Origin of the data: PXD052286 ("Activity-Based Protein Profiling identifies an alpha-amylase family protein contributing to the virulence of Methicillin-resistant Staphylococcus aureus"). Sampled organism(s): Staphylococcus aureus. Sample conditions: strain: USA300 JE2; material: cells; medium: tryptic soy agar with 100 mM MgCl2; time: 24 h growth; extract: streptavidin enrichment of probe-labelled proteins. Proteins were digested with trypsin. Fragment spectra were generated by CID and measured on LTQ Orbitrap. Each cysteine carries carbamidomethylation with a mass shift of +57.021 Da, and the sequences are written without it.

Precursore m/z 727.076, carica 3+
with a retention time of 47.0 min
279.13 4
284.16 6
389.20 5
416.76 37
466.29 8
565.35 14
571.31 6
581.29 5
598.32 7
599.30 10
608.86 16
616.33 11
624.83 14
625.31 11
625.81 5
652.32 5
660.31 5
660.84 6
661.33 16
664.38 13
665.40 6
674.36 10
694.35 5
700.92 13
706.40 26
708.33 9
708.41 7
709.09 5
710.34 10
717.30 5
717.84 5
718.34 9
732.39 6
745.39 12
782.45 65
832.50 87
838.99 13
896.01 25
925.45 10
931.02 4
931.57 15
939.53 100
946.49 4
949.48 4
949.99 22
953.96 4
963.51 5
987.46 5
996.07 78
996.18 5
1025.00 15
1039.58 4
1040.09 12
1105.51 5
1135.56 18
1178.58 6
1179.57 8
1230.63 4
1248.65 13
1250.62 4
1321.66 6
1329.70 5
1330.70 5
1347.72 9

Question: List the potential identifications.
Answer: TSISNIYAIGDIVPGLPLAHK - firm, 99%

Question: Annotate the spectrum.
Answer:
565.35 y5
832.50 y8
416.76 y8 2+
931.57 y9
466.29 y9 2+
608.86 y12 2+
665.40 y13 2+
700.92 y14 2+
782.45 y15 2+
838.99 y16 2+
896.01 y17 2+
939.53 y18 2+
996.07 y19 2+
664.38 y19 3+
1039.58 y20 2+
389.20 b4
616.33 b6
963.51 b9
1135.56 b11
1248.65 b12
1347.72 b13
931.02 y18-NH3 2+
284.16 b3-H2O
598.32 b6-H2O
599.30 b6-NH3
946.49 b9-NH3
1230.63 b12-H2O
1329.70 b13-H2O
1330.70 b13-H2O iso1